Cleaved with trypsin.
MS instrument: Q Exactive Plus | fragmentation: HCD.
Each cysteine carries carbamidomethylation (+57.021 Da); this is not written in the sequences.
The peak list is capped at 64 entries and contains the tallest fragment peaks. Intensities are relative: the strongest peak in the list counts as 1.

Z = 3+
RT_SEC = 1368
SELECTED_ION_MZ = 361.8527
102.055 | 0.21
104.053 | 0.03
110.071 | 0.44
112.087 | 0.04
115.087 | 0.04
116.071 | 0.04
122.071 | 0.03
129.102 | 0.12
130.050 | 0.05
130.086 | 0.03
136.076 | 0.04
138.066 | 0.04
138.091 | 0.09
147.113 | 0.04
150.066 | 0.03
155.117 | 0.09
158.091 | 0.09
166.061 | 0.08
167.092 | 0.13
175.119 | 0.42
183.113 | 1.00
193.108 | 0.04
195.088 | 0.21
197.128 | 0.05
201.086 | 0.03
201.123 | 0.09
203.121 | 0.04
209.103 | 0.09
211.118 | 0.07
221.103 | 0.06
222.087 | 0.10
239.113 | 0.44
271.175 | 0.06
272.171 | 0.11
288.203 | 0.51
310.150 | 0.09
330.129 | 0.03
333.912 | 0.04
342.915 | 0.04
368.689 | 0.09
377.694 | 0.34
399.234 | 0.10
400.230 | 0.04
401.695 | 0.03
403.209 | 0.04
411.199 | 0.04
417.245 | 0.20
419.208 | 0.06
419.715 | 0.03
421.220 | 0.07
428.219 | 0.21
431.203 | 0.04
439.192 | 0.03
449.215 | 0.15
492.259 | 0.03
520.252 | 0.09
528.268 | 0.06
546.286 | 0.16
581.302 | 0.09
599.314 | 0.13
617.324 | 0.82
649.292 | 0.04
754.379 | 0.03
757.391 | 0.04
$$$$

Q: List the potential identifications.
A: EVTHAEEIR (99%)

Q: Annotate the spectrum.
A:
- 102.055: a1
- 110.071: immonium H
- 112.087: immonium R-17
- 158.091: y1-17
- 175.119: y1
- 201.086: int AE
- 201.123: a2
- 209.103: int HA
- 211.118: int TH-28
- 221.103: int TH-18
- 239.113: int TH
- 271.175: y2-17
- 288.203: y2
- 310.150: int THA
- 330.129: int AEE
- 368.689: y6-18^2
- 377.694: y6^2
- 399.234: y3-18
- 417.245: y3
- 428.219: y7^2
- 439.192: int THAE
- 449.215: b4-18
- 520.252: b5-18
- 546.286: y4
- 599.314: y5-18
- 617.324: y5
- 649.292: b6-18
- 754.379: y6

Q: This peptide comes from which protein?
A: Oxysterol-binding protein-related protein 1 (OSBPL1A, Q9BXW6), residues 119 to 127.

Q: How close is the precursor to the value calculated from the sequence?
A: theoretical_mz=361.8525; error=+0.6 ppm.